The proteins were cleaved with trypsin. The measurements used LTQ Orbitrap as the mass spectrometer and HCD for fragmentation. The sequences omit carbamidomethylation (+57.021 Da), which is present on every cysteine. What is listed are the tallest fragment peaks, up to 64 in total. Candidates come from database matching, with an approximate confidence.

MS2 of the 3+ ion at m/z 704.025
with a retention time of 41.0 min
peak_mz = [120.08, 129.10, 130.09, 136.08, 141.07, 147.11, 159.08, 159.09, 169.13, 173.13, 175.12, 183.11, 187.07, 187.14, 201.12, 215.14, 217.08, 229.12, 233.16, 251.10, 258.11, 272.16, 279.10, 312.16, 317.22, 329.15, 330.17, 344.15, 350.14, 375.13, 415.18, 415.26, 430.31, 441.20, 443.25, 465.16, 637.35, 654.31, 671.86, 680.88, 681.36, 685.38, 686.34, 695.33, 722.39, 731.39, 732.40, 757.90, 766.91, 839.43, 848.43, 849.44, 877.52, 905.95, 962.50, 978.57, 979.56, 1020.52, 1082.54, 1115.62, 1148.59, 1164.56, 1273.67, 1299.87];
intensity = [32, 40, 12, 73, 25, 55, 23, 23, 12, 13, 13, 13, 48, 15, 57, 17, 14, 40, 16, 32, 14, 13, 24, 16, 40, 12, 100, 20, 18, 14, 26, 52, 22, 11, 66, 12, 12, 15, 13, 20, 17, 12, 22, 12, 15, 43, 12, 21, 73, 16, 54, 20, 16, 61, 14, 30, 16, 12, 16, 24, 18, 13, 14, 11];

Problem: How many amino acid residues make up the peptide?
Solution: 20 residues in total.

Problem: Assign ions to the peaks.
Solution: 147.11: y1; 317.22: y3; 430.31: y4; 877.52: y8; 978.57: y9; 1115.62: y10; 1273.67: y12; 637.35: y12(2+); 680.88: y13(2+); 731.39: y14(2+); 766.91: y15(2+); 848.43: y16(2+); 905.95: y17(2+); 962.50: y18(2+); 187.07: b2; 415.18: b4; 129.10: y1-H2O; 130.09: y1-NH3; 671.86: y13-H2O(2+); 722.39: y14-H2O(2+); 757.90: y15-H2O(2+); 839.43: y16-H2O(2+); 159.08: a2; 272.16: a3; 201.12: internal-DI-CO; 229.12: internal-DI; 251.10: internal-DY-CO; 279.10: internal-DY; 344.15: internal-DID; 350.14: internal-DYA; 136.08: immonium Y

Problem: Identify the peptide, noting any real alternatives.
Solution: ADIDYATSSAHTQYGVIGIK (prob. 99%)

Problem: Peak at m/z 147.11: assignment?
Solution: m/z 147.11 corresponds to y1, i.e. the last residue (K), charge 1+.

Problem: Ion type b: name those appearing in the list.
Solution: b2 and b4.